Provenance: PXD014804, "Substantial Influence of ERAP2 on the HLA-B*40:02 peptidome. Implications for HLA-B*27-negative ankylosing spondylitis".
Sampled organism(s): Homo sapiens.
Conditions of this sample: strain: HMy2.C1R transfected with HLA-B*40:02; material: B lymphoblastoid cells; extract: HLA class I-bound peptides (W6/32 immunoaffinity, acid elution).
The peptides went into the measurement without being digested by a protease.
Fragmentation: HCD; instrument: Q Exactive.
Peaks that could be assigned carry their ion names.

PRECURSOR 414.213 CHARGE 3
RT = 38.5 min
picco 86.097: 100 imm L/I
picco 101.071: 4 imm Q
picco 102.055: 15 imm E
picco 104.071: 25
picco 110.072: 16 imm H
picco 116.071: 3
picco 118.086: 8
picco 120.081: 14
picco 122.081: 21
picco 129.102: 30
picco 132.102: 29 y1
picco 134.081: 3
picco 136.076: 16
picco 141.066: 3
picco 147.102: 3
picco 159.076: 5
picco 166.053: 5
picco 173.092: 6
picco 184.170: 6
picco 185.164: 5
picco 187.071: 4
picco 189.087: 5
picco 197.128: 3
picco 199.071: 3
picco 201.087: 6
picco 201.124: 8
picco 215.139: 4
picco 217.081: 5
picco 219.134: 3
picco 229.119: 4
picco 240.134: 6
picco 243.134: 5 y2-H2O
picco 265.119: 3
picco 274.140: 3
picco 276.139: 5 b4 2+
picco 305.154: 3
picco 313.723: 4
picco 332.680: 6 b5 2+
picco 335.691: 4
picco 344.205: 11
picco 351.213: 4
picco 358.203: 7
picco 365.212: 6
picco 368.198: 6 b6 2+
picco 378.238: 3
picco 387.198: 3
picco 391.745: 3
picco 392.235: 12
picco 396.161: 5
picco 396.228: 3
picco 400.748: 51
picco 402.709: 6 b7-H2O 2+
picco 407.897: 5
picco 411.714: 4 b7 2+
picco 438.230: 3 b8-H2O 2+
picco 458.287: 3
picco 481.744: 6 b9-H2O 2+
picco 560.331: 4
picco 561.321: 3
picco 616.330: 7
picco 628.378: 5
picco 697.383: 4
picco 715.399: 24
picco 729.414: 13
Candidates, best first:
1) REHQLASASEL (98%)
Mods: none
Molecular formula: C51H85N17O19
Calculated monoisotopic mass: 1239.6208 Da
Explained intensity: 34%
Protein: Protein ZNRD2 (ZNRD2, O60232)
Protein's organism: Homo sapiens
Observed mass: 1239.617 Da
Residues whose order the peaks leave open: R1-Q4, A8-E10